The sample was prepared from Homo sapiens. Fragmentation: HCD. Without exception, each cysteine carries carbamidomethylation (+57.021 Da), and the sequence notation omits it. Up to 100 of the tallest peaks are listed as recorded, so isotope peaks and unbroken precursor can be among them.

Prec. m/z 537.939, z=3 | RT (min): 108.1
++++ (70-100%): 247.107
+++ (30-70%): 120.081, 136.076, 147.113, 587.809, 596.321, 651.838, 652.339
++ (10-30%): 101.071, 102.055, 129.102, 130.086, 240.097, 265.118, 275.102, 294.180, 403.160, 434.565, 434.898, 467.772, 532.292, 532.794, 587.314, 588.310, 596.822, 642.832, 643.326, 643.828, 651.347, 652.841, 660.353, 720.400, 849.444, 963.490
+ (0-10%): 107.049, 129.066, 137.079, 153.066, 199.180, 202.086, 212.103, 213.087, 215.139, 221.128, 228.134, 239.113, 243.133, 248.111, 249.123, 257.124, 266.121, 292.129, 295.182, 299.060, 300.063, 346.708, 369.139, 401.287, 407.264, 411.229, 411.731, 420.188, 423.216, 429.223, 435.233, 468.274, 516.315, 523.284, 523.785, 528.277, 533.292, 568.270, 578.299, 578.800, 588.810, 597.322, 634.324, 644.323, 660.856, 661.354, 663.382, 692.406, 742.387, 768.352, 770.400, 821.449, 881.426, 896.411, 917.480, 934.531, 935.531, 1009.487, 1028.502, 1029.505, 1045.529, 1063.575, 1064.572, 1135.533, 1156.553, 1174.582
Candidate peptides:
1. EYQQELERELFK (firm)
Elemental formula: C72H110N18O24
Calculated mass: 1610.7940 Da
Source protein: ATP synthase peripheral stalk subunit F6, mitochondrial (ATP5PF, P18859)
Residues: 66-77
Neutral mass: 1610.795 Da
Interpreted peaks:
101.071  immonium Q
102.055  a_1
120.081  immonium F
129.102  y_1-H2O
130.086  y_1-NH3
136.076  immonium Y
137.079  immonium Y+i
147.113  y_1
215.139  int. EL-CO
243.133  int. EL
257.124  int. QQ
265.118  a_2
266.121  a_2+i
275.102  b_2-H2O
292.129  int. YQ
294.180  y_2
295.182  y_2+i
346.708  y_5^2
403.160  b_3-H2O
407.264  y_3
411.229  y_6^2
411.731  y_6^2+i
420.188  int. YQQ
467.772  y_7^2
468.274  y_7^2+i
523.284  y_8-H2O^2
523.785  y_8-H2O^2+i
528.277  int. ELER
532.292  y_8^2
532.794  y_8^2+i
533.292  y_8^2+2i
587.314  y_9-H2O^2
587.809  y_9-NH3^2
588.310  y_9-NH3^2+i
588.810  y_9-NH3^2+2i
596.321  y_9^2
596.822  y_9^2+i
597.322  y_9^2+2i
651.347  y_10-H2O^2
651.838  y_10-NH3^2
652.339  y_10-NH3^2+i
652.841  y_10-NH3^2+2i
660.353  y_10^2
660.856  y_10^2+i
661.354  y_10^2+2i
692.406  y_5
821.449  y_6
934.531  y_7
935.531  y_7+i
1063.575  y_8
1064.572  y_8+i